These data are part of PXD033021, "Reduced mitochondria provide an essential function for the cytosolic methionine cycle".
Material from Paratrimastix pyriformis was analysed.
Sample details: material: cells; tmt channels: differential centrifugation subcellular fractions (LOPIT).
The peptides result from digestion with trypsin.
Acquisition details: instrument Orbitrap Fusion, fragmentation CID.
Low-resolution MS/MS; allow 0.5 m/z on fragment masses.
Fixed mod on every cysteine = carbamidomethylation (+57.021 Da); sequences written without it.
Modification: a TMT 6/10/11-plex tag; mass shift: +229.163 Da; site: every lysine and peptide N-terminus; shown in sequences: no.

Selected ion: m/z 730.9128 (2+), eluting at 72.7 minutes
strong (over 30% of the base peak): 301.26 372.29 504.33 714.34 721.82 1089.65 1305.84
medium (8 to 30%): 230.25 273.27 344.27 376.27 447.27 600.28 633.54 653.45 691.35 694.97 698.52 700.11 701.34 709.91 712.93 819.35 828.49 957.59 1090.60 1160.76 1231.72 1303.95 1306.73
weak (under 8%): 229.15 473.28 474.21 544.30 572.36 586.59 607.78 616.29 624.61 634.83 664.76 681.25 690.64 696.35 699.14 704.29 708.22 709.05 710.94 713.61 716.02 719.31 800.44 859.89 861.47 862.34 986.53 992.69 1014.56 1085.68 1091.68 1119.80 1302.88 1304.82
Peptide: AAPMEVEGAK - confident, 99%
Mods: only the fixed ones
Elemental formula: C58[13C]8H111N13[15N]2O19S
Theoretical neutral mass: 1459.8110 Da
Mass error: +0.0 ppm
Intensity explained: 58%
Bonds covered: 8 of 9
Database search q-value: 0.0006
Source protein: Ankyrin repeat protein (PAPYR_10338, A0ABQ8U654)
Taxon: Paratrimastix pyriformis
Specificity: one end was not made by the enzyme
Matched peaks:
1089.65  y8
372.29  b2
721.82  precursor-18^2
504.33  y3
301.26  b1
957.59  b7
1160.76  y9
633.54  y4
344.27  a2
376.27  y1
1090.60  y8 M+1
273.27  a1
600.28  b4
447.27  y2
828.49  b6
861.47  y6
1085.68  b9
1014.56  b8
616.29  y4-17
992.69  y7
800.44  a6
572.36  a4
862.34  y6 M+1
986.53  a8